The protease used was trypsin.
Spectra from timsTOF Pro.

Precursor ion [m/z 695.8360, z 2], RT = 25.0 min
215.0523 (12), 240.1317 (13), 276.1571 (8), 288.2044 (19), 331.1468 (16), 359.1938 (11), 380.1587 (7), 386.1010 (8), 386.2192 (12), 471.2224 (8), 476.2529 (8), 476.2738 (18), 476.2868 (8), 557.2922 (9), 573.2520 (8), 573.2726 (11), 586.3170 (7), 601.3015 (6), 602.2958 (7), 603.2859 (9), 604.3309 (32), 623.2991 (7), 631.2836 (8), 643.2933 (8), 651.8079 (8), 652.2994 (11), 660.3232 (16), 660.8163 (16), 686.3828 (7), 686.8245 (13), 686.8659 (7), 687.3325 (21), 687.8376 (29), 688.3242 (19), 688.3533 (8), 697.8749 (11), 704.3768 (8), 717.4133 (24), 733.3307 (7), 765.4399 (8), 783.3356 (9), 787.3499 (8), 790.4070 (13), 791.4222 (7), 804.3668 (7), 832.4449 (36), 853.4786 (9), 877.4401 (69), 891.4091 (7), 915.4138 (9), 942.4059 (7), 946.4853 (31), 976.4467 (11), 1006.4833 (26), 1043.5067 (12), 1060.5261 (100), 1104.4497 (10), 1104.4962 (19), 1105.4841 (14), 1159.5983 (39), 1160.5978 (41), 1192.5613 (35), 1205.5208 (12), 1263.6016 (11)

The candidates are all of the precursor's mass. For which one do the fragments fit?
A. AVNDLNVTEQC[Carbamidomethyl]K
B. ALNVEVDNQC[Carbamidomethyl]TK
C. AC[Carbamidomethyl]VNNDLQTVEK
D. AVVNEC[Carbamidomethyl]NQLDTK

Option: C; peptide: AC[Carbamidomethyl]VNNDLQTVEK.

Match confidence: secure
Assignments: {"276.1571": "y2+", "476.2738": "y4+", "604.3309": "y5+", "717.4133": "y6+", "832.4449": "y7+", "946.4853": "y8+", "1060.5261": "y9+", "1159.5983": "y10+", "660.3232": "y11++", "331.1468": "b3+", "787.3499": "b7+", "915.4138": "b8+", "586.3170": "y5-H2O+", "1043.5067": "y9-NH3+", "651.8079": "y11-NH3++", "686.8245": "p-H2O++", "687.3325": "p-NH3++", "471.2224": "int. NDLQ", "687.8376": "p-NH3++ isotope", "1160.5978": "y10+ isotope"}